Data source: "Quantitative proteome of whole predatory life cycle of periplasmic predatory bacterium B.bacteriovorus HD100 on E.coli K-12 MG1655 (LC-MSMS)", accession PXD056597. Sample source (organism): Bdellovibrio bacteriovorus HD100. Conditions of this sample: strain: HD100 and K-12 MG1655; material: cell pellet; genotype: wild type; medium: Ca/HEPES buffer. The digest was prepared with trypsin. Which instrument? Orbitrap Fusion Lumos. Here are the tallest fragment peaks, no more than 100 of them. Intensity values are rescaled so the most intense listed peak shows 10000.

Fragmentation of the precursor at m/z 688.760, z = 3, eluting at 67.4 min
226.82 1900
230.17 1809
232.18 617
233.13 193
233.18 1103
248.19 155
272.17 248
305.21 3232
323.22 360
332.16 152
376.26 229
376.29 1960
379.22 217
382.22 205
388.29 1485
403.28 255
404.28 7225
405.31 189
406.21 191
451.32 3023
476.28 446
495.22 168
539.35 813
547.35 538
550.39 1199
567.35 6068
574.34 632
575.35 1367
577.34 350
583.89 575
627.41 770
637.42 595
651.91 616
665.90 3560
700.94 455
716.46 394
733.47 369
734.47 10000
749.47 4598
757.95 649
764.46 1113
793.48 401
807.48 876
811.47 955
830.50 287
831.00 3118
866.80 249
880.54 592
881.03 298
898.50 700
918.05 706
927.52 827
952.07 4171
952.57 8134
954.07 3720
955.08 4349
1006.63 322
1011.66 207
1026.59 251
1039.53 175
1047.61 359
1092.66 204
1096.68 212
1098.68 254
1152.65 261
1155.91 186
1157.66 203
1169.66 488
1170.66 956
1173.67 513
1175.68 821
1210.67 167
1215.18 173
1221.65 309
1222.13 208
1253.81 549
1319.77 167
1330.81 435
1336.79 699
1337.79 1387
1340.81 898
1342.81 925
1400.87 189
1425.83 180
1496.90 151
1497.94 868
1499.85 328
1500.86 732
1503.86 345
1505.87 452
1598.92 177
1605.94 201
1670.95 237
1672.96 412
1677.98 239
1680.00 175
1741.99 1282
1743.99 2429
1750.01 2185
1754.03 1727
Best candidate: [+304.2071]-VYPFSK[+304.2071]PSVK[+304.2071]
How sure: confident, 99%
Competing matches: -
Elemental formula: C80[13C]21H161N15[15N]6O23; Cleavages seen: 9 of 9; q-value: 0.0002; Neutral mass: 2063.258 Da
Fragment assignments: 305.21: intact tag | 332.16: internal PFS | 376.29: a1 | 404.28: b1 | 451.32: y1 | 495.22: internal YPFS | 539.35: a2 | 550.39: y2 | 567.35: b2 | 583.89: y5 2+ | 627.41: y6 2+ | 637.42: y3 | 665.90: b6 2+ | 700.94: y7 2+ | 716.46: y4-H2O | 734.47: y4 | 749.47: y8 2+ | 757.95: b8 2+ | 764.46: internal PFSK[+304.2071] | 807.48: b9 2+ | 811.47: b4 | 831.00: y9 2+ | 898.50: b5 | 1253.81: y6 | 1330.81: b6 | 1400.87: y7 | 1497.94: y8